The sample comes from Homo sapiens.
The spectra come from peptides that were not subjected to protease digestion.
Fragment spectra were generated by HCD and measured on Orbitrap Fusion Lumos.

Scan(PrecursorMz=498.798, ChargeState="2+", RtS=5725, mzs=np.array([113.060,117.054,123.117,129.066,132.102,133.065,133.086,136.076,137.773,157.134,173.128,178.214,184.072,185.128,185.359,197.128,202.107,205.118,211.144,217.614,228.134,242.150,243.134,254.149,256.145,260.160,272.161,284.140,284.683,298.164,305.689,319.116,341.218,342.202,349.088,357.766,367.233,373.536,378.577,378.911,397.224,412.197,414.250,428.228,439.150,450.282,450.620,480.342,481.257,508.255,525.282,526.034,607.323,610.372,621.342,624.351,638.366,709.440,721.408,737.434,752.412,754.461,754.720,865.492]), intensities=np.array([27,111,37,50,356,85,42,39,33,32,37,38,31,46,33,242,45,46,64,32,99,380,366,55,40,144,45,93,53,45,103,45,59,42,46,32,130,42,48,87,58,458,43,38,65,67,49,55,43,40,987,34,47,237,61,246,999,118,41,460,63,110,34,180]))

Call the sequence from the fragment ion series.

The precursor at m/z 498.798 with charge 2+ has a neutral mass of 995.581 Da.

The b-ion series, read from the N-terminus, with a start of 1.007 (one proton):
b2 211.144: +210.137 = a mass that would fit L/I + P
b3 397.224: +186.080 = W
b4 525.282: +128.058 = Q
b5 638.366: +113.084 = L/I
b6 737.434: +99.068 = V
b7 865.492: +128.058 = Q
From the last b ion to the whole peptide (MH+, less water): 113.09 = L/I

Combined: [210.137]WQLVQL. These steps give only the mass of each gap. L = Leu or Ile.

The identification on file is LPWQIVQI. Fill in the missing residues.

The gap of 210.137 is LP, calculated 210.137.
Total: 995.580 Da calculated, 995.581 Da from the precursor.

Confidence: confident, 99%
Ion assignments: 638.366 -> b5, 525.282 -> b4, 737.434 -> b6, 412.197 -> internal PWQ, 242.150 -> y2-H2O, 243.134 -> y2-NH3, 132.102 -> y1, 624.351 -> internal PWQIV, 610.372 -> a5, 865.492 -> b7, 260.160 -> y2, 709.440 -> a6, 228.134 -> internal VQ, 284.140 -> internal PW, 211.144 -> b2, 752.412 -> internal PWQIVQ, 621.342 -> b5-NH3, 341.218 -> y3-H2O, 397.224 -> b3, 342.202 -> y3-NH3, 256.145 -> internal PW-CO, 508.255 -> b4-NH3, 428.228 -> internal WQI